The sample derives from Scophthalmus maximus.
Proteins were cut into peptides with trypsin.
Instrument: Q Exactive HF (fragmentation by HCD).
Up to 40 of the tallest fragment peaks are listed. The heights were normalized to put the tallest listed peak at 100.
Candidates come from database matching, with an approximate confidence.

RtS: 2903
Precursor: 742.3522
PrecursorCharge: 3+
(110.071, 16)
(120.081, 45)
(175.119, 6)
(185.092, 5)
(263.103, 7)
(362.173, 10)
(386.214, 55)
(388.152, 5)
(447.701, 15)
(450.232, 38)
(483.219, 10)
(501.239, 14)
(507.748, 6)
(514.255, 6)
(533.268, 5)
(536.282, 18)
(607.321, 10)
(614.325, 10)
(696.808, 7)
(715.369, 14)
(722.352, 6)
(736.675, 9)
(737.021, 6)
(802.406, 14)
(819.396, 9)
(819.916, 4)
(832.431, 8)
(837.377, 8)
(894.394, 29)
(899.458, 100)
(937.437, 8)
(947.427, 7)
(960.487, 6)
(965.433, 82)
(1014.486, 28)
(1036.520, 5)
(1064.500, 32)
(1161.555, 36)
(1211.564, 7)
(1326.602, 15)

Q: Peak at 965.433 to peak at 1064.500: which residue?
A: For a gap of 99.067, the match is valine (V), with residue mass 99.068.

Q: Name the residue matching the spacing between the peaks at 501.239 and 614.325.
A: Observed difference: 113.086. Matching residue: leucine or isoleucine (L/I). Residue mass: 113.084.

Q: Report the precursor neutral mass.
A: 2224.035 Da, from (m/z − 1.00728) × 3.

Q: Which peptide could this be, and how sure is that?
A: HELGVADDGAVFDPSTLDPNR (0.99)

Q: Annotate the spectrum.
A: imm. H = 110.071, imm. F = 120.081, y1 = 175.119, internal-PS = 185.092, internal-FD = 263.103, internal-VFD = 362.173, y3 = 386.214, b9^2+ = 447.701, y8^2+ = 450.232, b10^2+ = 483.219, y4 = 501.239, y9^2+ = 507.748, internal-PSTLD = 514.255, b5 = 536.282, b6 = 607.321, y5 = 614.325, y6 = 715.369, b7 = 722.352, precursor-NH3^3+ = 736.675, y7 = 802.406, b8 = 837.377, b9 = 894.394, y8 = 899.458, a10 = 937.437, b10-H2O = 947.427, b10 = 965.433, y9 = 1014.486, b11 = 1064.500, y10 = 1161.555, b12 = 1211.564, b13 = 1326.602

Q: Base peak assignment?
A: The peak at m/z 899.458 is assigned to y8, which represents the last 8 residues (PSTLDPNR), charge 1+.